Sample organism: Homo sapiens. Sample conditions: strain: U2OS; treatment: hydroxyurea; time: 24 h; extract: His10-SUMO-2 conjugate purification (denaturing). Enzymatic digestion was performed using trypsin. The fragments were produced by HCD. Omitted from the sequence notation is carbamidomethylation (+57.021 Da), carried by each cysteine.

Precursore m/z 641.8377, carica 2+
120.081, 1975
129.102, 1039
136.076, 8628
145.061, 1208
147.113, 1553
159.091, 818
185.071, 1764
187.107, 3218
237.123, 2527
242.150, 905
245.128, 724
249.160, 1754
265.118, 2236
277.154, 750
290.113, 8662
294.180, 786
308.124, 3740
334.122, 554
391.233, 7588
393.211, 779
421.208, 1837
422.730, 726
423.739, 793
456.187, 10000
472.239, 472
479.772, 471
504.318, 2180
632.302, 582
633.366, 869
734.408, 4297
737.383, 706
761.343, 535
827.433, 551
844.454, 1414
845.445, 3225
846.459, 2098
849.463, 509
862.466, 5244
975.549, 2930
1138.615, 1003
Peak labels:
* 120.081 = immonium F
* 129.102 = y1-H2O
* 136.076 = immonium Y
* 145.061 = b1
* 147.113 = y1
* 242.150 = int(IQ)
* 245.128 = int(PF)
* 277.154 = y2-NH3
* 290.113 = b2-H2O
* 294.180 = y2
* 308.124 = b2
* 391.233 = y3
* 393.211 = a3
* 421.208 = b3
* 422.730 = y7-H2O^2
* 472.239 = int(IQTE)
* 504.318 = y4
* 632.302 = b5-H2O
* 633.366 = y5
* 734.408 = y6
* 761.343 = b6-H2O
* 844.454 = y7-H2O
* 845.445 = y7-NH3
* 862.466 = y7
* 975.549 = y8
* 1138.615 = y9
Candidate peptides:
* (carb)-TYIQTELPFK [secure]
Molecular formula: C60H91N13O18
Calculated mass: 1281.6605 Da
Backbone bonds with an ion: 9 of 9
Protein: Protein Wiz (WIZ, O95785)
Measured neutral mass: 1281.661 Da
Stretches of unproven order: none